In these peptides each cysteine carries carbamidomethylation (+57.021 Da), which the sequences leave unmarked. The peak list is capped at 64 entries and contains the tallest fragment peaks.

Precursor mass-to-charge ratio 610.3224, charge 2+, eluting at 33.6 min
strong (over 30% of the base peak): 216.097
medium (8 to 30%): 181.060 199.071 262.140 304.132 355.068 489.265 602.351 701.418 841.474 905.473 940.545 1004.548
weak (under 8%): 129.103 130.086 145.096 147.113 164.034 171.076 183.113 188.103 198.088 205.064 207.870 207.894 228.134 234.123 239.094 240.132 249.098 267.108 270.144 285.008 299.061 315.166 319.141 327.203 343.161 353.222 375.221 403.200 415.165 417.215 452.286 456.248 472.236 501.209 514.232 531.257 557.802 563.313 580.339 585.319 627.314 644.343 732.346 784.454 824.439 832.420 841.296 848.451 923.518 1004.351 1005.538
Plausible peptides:
* SQVGM(ox)VLNLDK, probability 0.99
PTMs: oxidation on M5
Molecular formula: C51H90N14O18S
Calculated monoisotopic mass: 1218.6278 Da
Share of listed intensity explained: 76%
Residues whose order the peaks leave open: S1-Q2
Peak assignments:
216.097: b2+
841.474: y8-CH4SO+
905.473: y8+
940.545: y9-CH4SO+
489.265: y4+
602.351: y5+
199.071: b2-NH3+
1004.548: y9+
304.132: internal VGM(ox)
701.418: y6+
262.140: y2+
375.221: y3+
315.166: b3+
129.103: y1-H2O+
147.113: y1+
188.103: a2+
228.134: internal QV
205.064: internal GM(ox)
130.086: y1-NH3+
784.454: y7-CH4SO+
472.236: y4-NH3+
848.451: y7+
417.215: internal GM(ox)VL
198.088: b2-H2O+
456.248: internal LNLD
327.203: internal VLN
557.802: y10-H2O++
585.319: y5-NH3+
403.200: internal VGM(ox)V
343.161: internal NLD
501.209: b5-H2O+

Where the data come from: Proteins were proteolysed with trypsin. The peptide ions were fragmented by HCD; the mass spectrometer was Q Exactive.